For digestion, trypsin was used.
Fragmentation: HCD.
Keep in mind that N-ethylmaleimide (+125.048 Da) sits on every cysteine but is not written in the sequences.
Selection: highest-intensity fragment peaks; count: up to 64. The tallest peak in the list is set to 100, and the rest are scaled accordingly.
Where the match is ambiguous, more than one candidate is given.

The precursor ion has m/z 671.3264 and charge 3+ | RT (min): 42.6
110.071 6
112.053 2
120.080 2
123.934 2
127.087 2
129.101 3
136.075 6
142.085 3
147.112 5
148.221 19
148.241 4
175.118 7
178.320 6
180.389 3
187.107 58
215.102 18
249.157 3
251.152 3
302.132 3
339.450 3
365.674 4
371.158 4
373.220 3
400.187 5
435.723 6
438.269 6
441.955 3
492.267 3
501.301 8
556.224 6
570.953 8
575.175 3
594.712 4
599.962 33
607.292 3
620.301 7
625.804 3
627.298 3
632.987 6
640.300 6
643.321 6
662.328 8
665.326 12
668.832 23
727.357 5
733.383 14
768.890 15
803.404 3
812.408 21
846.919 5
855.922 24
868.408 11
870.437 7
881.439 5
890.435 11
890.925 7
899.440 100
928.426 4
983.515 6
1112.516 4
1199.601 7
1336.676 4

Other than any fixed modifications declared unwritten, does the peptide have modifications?
No, none to report.

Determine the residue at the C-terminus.
R (arginine).

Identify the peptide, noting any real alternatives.
DVSSSSLHSELHLNETTR
Est. probability: 0.99

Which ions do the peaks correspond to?
  175.118 y1
  620.301 y5
  733.383 y6
  870.437 y7
  435.723 y7^2
  983.515 y8
  492.267 y8^2
  1199.601 y10
  1336.676 y11
  668.832 y11^2
  768.890 y13^2
  812.408 y14^2
  855.922 y15^2
  570.953 y15^3
  899.440 y16^2
  599.962 y16^3
  632.987 y17^3
  215.102 b2
  302.132 b3
  640.300 b12^2
  803.404 y14-18^2
  846.919 y15-18^2
  890.435 y16-18^2
  890.925 y16-17^2
  371.158 b4-18
  187.107 a2
  665.326 precursor-18^3
  251.152 int. LH
  110.071 immonium H